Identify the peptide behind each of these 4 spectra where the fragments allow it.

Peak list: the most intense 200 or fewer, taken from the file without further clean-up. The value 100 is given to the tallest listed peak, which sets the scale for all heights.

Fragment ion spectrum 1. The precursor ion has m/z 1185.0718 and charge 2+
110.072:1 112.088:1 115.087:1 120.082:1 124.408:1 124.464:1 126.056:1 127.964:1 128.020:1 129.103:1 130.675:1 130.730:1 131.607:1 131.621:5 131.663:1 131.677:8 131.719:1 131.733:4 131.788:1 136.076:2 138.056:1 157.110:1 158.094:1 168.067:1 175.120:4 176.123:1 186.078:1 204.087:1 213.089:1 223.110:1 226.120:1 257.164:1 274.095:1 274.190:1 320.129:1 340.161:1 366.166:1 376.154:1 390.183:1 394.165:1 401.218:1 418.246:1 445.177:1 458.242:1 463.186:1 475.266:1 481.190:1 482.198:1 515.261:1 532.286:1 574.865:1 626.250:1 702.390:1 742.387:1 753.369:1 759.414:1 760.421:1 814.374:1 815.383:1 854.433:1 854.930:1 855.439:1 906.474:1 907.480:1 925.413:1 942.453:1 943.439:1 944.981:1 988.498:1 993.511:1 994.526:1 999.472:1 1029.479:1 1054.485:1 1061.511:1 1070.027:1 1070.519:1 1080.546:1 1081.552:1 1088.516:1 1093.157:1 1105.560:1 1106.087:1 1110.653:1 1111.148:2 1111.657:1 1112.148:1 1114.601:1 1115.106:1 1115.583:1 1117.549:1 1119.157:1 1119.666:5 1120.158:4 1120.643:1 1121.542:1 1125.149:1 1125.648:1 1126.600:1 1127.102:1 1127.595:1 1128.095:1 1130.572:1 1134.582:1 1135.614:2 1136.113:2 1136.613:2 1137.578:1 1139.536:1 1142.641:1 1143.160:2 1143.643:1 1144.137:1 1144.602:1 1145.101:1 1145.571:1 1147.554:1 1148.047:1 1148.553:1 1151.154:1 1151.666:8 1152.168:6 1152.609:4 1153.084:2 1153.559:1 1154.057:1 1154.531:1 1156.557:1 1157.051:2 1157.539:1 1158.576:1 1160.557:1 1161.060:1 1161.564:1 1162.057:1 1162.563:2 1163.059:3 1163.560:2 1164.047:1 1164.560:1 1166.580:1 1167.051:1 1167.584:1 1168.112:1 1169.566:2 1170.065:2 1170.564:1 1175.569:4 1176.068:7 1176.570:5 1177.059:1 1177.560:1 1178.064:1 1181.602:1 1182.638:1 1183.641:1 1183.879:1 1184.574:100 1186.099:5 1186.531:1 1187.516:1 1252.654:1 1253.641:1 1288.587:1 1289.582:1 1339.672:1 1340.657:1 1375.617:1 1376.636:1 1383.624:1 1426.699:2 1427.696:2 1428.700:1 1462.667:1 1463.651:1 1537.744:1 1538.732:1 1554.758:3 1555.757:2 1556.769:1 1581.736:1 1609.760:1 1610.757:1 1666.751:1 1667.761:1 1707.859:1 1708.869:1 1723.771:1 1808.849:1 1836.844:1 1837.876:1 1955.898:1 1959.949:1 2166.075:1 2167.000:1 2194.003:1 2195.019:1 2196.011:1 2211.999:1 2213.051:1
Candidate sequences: {"[+57.0215]-TSYSYRQSSATSSFGGLGGGSVR": "outside chance"}
Fragment assignments:
- Imm-R-NH3, 112.088
- Imm-F, 120.082
- Imm-Y, 136.076
- y1-H2O+, 157.110
- y1-NH3+, 158.094
- y1+, 175.120
- y1+ isotope, 176.123
- y2-NH3+, 257.164
- y2+, 274.190
- y4-NH3+, 401.218
- y4+, 418.246
- y5-NH3+, 458.242
- y5+, 475.266
- y6-NH3+, 515.261
- y6+, 532.286
- y8+, 702.390
- y9-NH3+, 742.387
- y9+, 759.414
- y9+ isotope, 760.421
- y10+, 906.474
- y10+ isotope, 907.480
- b7-H2O+, 925.413
- b7+, 943.439
- y11+, 993.511
- y12+, 1080.546
- y12+ isotope, 1081.552
- parent-H2O++, 1176.068
- parent-H2O++ isotope, 1176.570
- y13+, 1181.602
- y14+, 1252.654
- y15+, 1339.672
- y16+, 1426.699
- y16+ isotope, 1427.696
- y16+ 2nd isotope, 1428.700
- b13+, 1463.651
- y17-NH3+, 1537.744
- y17+, 1554.758
- y17+ isotope, 1555.757
- y17+ 2nd isotope, 1556.769
- b17+, 1837.876
- y22-NH3+, 2194.003
- b22+, 2195.019
- b22+ isotope, 2196.011

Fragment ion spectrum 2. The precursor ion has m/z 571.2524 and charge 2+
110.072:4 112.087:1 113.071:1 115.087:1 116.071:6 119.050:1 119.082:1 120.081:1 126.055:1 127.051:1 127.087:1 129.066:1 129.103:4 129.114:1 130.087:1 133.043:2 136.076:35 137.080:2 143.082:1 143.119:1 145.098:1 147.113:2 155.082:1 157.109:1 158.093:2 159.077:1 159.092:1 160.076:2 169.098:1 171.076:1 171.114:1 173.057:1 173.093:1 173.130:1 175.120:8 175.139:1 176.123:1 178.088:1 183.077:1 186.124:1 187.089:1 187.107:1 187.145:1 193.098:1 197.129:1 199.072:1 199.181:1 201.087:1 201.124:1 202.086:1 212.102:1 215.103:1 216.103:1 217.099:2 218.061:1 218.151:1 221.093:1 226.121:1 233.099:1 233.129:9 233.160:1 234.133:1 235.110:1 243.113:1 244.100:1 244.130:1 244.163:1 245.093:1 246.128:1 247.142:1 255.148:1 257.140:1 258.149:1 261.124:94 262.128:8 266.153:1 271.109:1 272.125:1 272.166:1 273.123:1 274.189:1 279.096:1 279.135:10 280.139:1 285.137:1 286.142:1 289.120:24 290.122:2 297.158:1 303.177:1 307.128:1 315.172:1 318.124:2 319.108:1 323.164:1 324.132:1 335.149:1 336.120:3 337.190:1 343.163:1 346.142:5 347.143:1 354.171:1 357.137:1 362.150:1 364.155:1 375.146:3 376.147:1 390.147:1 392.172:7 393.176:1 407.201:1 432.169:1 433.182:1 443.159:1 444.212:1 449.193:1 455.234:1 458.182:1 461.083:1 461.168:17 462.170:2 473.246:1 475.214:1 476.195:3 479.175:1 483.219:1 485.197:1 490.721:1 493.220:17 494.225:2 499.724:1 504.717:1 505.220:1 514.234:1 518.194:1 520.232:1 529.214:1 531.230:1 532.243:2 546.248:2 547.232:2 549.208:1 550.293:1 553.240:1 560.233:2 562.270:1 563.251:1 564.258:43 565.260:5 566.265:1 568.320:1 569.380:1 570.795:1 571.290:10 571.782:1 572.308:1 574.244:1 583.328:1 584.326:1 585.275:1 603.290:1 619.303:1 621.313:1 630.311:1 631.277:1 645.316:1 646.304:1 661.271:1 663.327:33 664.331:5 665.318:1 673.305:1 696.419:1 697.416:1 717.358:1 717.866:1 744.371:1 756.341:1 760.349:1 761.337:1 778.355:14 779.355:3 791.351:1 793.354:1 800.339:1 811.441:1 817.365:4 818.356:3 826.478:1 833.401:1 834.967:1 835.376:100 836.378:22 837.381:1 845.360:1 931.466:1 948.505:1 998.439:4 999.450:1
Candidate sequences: {"[+42.0106]-TYGDVATGC[+57.0215]R": "probable"}
Protein match: Laminin subunit beta-3 (LAMB3, Q13751)
Fragment assignments:
- Imm-R-NH3, 112.087
- a1+, 116.071
- Imm-R, 129.114
- Imm-C(cam), 133.043
- Imm-Y, 136.076
- Imm-Y isotope, 137.080
- internal-VA-CO, 143.119
- internal-AT-CO, 145.098
- internal-AT-H2O, 155.082
- y1-H2O+, 157.109
- y1-NH3+, 158.093
- internal-TG, 159.077
- internal-VA, 171.114
- internal-GD, 173.057
- internal-AT, 173.093
- y1+, 175.120
- y1+ isotope, 176.123
- internal-DV-CO, 187.107
- internal-YG-CO, 193.098
- internal-DV, 215.103
- internal-GC[+57.0215], 218.061
- internal-YG, 221.093
- internal-GDV, 272.125
- a2+, 279.135
- a2+ isotope, 280.139
- internal-DVA, 286.142
- b2-H2O+, 289.120
- b2-H2O+ isotope, 290.122
- b2+, 307.128
- y2-NH3+, 318.124
- internal-TGC[+57.0215], 319.108
- y6-H2O++, 323.164
- y2+, 335.149
- internal-YGD, 336.120
- internal-GDVA, 343.163
- b3-H2O+, 346.142
- b3-H2O+ isotope, 347.143
- b3+, 364.155
- y3-NH3+, 375.146
- y3-NH3+ isotope, 376.147
- internal-ATGC[+57.0215], 390.147
- y3+, 392.172
- y3+ isotope, 393.176
- b4-H2O+, 461.168
- b4-H2O+ isotope, 462.170
- y4-H2O+, 475.214
- y4-NH3+, 476.195
- b4+, 479.175
- y9-H2O++, 490.721
- y4+, 493.220
- y4+ isotope, 494.225
- y9++, 499.724
- y5-H2O+, 546.248
- y5-NH3+, 547.232
- b5-H2O+, 560.233
- y5+, 564.258
- y5+ isotope, 565.260
- y5+ 2nd isotope, 566.265
- b6-H2O+, 631.277
- y6-H2O+, 645.316
- y6-NH3+, 646.304
- y6+, 663.327
- y6+ isotope, 664.331
- y7-H2O+, 760.349
- y7+, 778.355
- y7+ isotope, 779.355
- y8-H2O+, 817.365
- y8-NH3+, 818.356
- y8+, 835.376
- y8+ isotope, 836.378
- y8+ 2nd isotope, 837.381
- y9+, 998.439
- y9+ isotope, 999.450

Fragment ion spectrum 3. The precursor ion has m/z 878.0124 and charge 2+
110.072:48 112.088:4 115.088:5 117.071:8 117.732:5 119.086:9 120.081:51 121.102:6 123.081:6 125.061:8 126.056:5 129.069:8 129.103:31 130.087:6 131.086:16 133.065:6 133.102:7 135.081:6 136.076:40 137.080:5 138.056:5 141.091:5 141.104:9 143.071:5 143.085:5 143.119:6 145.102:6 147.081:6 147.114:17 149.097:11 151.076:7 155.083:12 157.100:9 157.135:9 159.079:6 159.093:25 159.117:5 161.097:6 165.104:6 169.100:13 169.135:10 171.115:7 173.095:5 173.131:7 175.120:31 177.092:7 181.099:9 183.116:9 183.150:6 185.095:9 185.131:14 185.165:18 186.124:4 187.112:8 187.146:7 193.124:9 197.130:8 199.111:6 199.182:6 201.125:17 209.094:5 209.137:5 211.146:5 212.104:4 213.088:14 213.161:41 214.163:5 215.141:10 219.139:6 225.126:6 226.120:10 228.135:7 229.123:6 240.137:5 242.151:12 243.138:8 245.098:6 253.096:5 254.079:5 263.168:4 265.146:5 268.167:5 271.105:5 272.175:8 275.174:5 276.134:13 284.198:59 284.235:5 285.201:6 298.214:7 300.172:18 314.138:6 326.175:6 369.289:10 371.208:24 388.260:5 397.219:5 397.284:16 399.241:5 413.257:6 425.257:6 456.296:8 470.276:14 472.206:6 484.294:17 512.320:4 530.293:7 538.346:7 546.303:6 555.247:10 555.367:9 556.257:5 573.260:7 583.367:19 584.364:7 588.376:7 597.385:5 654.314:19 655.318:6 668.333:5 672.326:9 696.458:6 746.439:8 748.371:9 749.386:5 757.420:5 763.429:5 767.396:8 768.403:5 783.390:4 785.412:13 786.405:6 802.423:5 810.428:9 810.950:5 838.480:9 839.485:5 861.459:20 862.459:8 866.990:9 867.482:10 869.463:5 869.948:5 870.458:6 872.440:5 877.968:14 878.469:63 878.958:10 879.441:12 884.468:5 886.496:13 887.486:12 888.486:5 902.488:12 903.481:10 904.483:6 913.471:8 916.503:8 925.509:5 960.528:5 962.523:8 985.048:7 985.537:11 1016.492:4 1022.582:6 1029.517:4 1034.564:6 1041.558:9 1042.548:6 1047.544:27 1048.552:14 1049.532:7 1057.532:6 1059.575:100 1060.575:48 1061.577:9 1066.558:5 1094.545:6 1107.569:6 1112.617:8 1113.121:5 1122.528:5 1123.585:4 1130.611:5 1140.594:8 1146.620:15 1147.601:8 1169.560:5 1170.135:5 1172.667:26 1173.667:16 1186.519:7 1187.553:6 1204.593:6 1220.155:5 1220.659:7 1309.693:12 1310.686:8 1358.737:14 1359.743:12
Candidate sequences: {"VLALWLPTDSATVLQK": "secure"}
Protein match: Laminin subunit beta-3 (LAMB3, Q13751)
Fragment assignments:
- y1-H2O+, 129.103
- y1-NH3+, 130.087
- y1+, 147.114
- Imm-W, 159.093
- a2+, 185.165
- b2+, 213.161
- b2+ isotope, 214.163
- y2+, 275.174
- b3+, 284.198
- b3+ isotope, 285.201
- internal-LAL, 298.214
- internal-PTD, 314.138
- a4+, 369.289
- internal-ALW, 371.208
- y3+, 388.260
- b4+, 397.284
- internal-LWL, 413.257
- internal-PTDSA, 472.206
- internal-LALW, 484.294
- y10++, 530.293
- a5+, 555.367
- b5+, 583.367
- y5+, 588.376
- b6+, 696.458
- y7+, 746.439
- y14-NH3++, 763.429
- y8+, 861.459
- y8+ isotope, 862.459
- y9+, 962.523
- y10-H2O+, 1041.558
- y10-NH3+, 1042.548
- y10+, 1059.575
- y10+ isotope, 1060.575
- y10+ 2nd isotope, 1061.577
- y11+, 1172.667
- y11+ isotope, 1173.667
- y12+, 1358.737
- y12+ isotope, 1359.743

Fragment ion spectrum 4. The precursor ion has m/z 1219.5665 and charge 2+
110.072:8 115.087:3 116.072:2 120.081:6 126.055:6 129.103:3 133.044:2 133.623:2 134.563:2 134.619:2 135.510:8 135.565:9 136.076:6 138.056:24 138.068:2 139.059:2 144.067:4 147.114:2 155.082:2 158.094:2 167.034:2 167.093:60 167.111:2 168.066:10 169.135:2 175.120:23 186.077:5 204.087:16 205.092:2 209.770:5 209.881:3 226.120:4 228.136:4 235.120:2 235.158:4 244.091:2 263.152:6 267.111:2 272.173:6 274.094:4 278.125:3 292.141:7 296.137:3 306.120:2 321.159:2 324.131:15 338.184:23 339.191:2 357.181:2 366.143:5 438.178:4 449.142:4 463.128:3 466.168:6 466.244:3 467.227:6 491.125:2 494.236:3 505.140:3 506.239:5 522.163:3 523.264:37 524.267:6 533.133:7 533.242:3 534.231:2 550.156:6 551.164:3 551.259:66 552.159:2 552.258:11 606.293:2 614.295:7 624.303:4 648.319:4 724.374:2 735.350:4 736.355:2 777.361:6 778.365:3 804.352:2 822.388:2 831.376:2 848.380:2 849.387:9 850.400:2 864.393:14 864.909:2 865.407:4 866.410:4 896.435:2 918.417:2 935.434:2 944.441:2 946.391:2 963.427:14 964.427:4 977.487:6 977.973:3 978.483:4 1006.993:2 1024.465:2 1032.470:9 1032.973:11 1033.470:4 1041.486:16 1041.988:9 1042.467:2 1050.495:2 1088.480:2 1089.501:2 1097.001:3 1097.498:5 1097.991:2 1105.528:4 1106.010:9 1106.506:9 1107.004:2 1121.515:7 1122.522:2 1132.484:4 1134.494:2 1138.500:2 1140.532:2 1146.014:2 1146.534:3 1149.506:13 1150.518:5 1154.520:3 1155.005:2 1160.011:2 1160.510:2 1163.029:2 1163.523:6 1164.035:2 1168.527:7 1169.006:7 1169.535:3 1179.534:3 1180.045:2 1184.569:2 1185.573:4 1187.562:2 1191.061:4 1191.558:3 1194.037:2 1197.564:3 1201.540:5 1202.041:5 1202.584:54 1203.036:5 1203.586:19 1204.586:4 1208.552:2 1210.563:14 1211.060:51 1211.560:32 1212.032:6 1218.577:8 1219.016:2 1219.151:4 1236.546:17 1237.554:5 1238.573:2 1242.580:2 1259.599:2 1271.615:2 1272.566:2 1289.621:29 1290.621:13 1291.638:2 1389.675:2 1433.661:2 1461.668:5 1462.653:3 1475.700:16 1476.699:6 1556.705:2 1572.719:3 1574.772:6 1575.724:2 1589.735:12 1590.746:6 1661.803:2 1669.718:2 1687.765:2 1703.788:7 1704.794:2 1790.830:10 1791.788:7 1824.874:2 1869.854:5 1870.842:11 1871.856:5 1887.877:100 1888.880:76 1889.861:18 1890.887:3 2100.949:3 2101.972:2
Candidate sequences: {"LNEH[+57.0215]PSNNWSPQLSYFEYR": "favoured"}
Fragment assignments:
- Imm-H, 110.072
- Imm-F, 120.081
- Imm-Y, 136.076
- y1-NH3+, 158.094
- y1+, 175.120
- internal-PQ, 226.120
- b2+, 228.136
- internal-NE, 244.091
- internal-H[+57.0215]P, 292.141
- internal-EH[+57.0215]-CO, 296.137
- internal-EH[+57.0215]-H2O, 306.120
- y2-NH3+, 321.159
- internal-EH[+57.0215], 324.131
- y2+, 338.184
- b3+, 357.181
- internal-NEH[+57.0215], 438.178
- y3+, 467.227
- a4+, 523.264
- a4+ isotope, 524.267
- b4-H2O+, 533.242
- b4-NH3+, 534.231
- b4+, 551.259
- b4+ isotope, 552.258
- y4+, 614.295
- b5+, 648.319
- b6+, 735.350
- b6+ isotope, 736.355
- y5+, 777.361
- y5+ isotope, 778.365
- b14-H2O++, 822.388
- b14++, 831.376
- b7+, 849.387
- y6+, 864.393
- y15-H2O++, 935.434
- y15++, 944.441
- b8-NH3+, 946.391
- b8+, 963.427
- b8+ isotope, 964.427
- y7+, 977.487
- y7+ isotope, 978.483
- y16-H2O++, 1032.470
- y16-H2O++ isotope, 1032.973
- y16-H2O++ 2nd isotope, 1033.470
- y16++, 1041.486
- y16++ isotope, 1041.988
- b17-NH3++, 1042.467
- y17-H2O++, 1097.001
- y17-NH3++, 1097.498
- y17-NH3++ isotope, 1097.991
- y8+, 1105.528
- y17++, 1106.010
- y17++ isotope, 1106.506
- y17++ 2nd isotope, 1107.004
- a9+, 1121.515
- a9+ isotope, 1122.522
- b18++, 1132.484
- b9+, 1149.506
- b9+ isotope, 1150.518
- y18-NH3++, 1154.520
- y18++, 1163.029
- y18++ isotope, 1163.523
- y18++ 2nd isotope, 1164.035
- y9-H2O+, 1184.569
- y9-NH3+, 1185.573
- y9+, 1202.584
- y9+ isotope, 1203.586
- y9+ 2nd isotope, 1204.586
- a10+, 1208.552
- parent-H2O++, 1210.563
- parent-NH3++, 1211.060
- parent-NH3++ isotope, 1211.560
- b10+, 1236.546
- b10+ isotope, 1237.554
- y10-H2O+, 1271.615
- y10+, 1289.621
- y10+ isotope, 1290.621
- a12+, 1433.661
- b12+, 1461.668
- y11+, 1475.700
- y11+ isotope, 1476.699
- b13-H2O+, 1556.705
- y12-NH3+, 1572.719
- y12+, 1589.735
- y12+ isotope, 1590.746
- b14+, 1661.803
- y13+, 1703.788
- y13+ isotope, 1704.794
- y14+, 1790.830
- b15+, 1824.874
- y15-H2O+, 1869.854
- y15-NH3+, 1870.842
- y15-NH3+ isotope, 1871.856
- y15+, 1887.877
- y15+ isotope, 1888.880
- b17+, 2100.949

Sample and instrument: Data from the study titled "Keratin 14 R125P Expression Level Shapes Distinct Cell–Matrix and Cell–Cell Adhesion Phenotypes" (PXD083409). Sample from Homo sapiens. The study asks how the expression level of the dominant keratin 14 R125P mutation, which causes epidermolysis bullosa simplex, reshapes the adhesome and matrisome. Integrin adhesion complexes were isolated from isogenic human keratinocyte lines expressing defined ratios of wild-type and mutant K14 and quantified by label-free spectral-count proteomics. Cells grown 72 h, crosslinked with DTBP, lysed in RIPA, cell bodies washed off, adhesion complexes scraped, acetone-precipitated, in-gel trypsin digested; nanoLC-MS/MS (UltiMate 3000, Q Exactive HF, 60 min gradient), Mascot/Scaffold spectral counting. The digestion used trypsin. Instrument = Q Exactive HF.